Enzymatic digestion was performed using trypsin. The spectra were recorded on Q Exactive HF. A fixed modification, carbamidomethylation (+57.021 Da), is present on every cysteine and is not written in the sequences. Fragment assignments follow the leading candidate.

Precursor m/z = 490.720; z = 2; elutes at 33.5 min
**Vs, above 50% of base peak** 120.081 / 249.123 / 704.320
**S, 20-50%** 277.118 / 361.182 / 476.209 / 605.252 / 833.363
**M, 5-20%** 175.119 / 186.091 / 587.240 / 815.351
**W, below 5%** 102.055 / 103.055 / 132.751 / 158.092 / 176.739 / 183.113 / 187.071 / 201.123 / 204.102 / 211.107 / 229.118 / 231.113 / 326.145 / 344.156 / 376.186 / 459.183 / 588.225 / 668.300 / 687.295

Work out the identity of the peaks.
175.119  y1
361.182  y3
476.209  y4
605.252  y5
704.320  y6
833.363  y7
277.118  b2
376.186  b3
158.092  y1-NH3
344.156  y3-NH3
459.183  y4-NH3
587.240  y5-H2O
588.225  y5-NH3
687.295  y6-NH3
815.351  y7-H2O
249.123  a2
187.071  internal DA
201.123  internal EV-CO
211.107  internal EV-H2O
229.118  internal EV
102.055  Imm-E
120.081  Imm-F

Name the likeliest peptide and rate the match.
FEVEDADR - 99%